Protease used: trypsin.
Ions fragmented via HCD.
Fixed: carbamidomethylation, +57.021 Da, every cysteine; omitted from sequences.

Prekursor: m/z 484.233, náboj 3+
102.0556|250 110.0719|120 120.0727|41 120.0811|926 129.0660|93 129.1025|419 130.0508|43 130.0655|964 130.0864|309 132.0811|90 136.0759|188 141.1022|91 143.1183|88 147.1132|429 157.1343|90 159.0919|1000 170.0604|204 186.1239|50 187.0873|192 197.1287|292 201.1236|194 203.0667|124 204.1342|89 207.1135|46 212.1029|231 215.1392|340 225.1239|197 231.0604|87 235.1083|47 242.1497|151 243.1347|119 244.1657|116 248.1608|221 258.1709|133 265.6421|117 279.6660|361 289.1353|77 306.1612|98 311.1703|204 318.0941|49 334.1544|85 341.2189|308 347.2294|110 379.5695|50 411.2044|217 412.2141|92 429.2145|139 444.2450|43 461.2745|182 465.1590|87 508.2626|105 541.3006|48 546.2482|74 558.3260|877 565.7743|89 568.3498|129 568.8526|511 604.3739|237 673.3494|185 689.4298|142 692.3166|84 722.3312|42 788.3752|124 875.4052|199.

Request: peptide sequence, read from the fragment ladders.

Precursor at m/z 484.233 and 3+, hence neutral mass 1449.677 Da.

The y-ion series, read from the C-terminus, with a start of 19.018 (water plus a proton):
y1 147.1132: +128.0954 = K
y2 248.1608: +101.0476 = T
y3 347.2294: +99.0686 = V
y4 461.2745: +114.0451 = N
y5 558.3260: +97.0515 = P
y6 673.3494: +115.0234 = D
y7 788.3752: +115.0258 = D
y8 875.4052: +87.0300 = S
Going from the last y ion to the whole peptide (MH+): 575.28 = residues left unassigned

b ladder as read from the N-terminus, with a proton (1.007) as the base:
b2 243.1347: +242.1274 = a gap consistent with E + L/I, or K + N
b3 429.2145: +186.0798 = W

Given the precursor mass, the b ion at 429.2145 and the y ion at 875.4052 break bonds that are 147.07 apart: F

From these steps alone: (242.1274 Da)WFSDDPNVTK.

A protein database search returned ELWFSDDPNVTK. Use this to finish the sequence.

242.1274 = EL (calculated 242.127)
The peptide's calculated mass is 1449.678 Da.

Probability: 0.99
Identified fragments: 147.1132 -> y1, 248.1608 -> y2, 347.2294 -> y3, 461.2745 -> y4, 558.3260 -> y5, 279.6660 -> y5 2+, 673.3494 -> y6, 788.3752 -> y7, 875.4052 -> y8, 243.1347 -> b2, 429.2145 -> b3, 129.1025 -> y1-H2O, 130.0864 -> y1-NH3, 444.2450 -> y4-NH3, 541.3006 -> y5-NH3, 225.1239 -> b2-H2O, 411.2044 -> b3-H2O, 102.0556 -> a1, 215.1392 -> a2, 201.1236 -> internal VT, 203.0667 -> internal SD, 207.1135 -> internal FS-CO, 212.1029 -> internal PN, 231.0604 -> internal DD, 235.1083 -> internal FS, 306.1612 -> internal WF-CO, 311.1703 -> internal PNV, 318.0941 -> internal SDD, 334.1544 -> internal WF, 465.1590 -> internal FSDD, 120.0811 -> F immonium, 159.0919 -> W immonium